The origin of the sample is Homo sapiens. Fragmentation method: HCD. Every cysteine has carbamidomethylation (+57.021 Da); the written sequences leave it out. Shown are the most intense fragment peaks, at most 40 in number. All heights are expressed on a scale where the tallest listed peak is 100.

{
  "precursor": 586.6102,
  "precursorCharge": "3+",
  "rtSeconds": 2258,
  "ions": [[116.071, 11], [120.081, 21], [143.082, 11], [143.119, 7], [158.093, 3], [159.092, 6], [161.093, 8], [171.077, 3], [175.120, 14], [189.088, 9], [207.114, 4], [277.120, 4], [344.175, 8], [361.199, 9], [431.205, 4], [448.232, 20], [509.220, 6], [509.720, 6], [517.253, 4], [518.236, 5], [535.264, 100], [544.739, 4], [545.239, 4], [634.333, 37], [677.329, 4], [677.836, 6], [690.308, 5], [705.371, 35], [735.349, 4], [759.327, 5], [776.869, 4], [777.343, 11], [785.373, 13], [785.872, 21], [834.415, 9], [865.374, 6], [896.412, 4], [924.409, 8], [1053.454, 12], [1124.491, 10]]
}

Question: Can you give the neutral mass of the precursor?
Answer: Using (m/z − 1.00728) × 3, the mass is 1756.809 Da.

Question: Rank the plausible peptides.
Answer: {"STTDRESFEAVSSWR": 0.99}

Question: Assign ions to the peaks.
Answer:
y1+	175.12
y2+	361.20
y3+	448.23
y4+	535.26
y5+	634.33
y6+	705.37
y7+	834.42
y11++	677.33
y13++	785.37
b2+	189.09
b6+	690.31
b7+	777.34
b8+	924.41
b9+	1053.45
b10+	1124.49
y1-NH3+	158.09
y2-NH3+	344.18
y3-NH3+	431.21
y4-H2O+	517.25
y4-NH3+	518.24
b2-H2O+	171.08
b7-H2O+	759.33
a2+	161.09
a8+	896.41
FE internal	277.12
imm(F)	120.08
imm(W)	159.09
y11++ 13C	677.84
y13++ 13C	785.87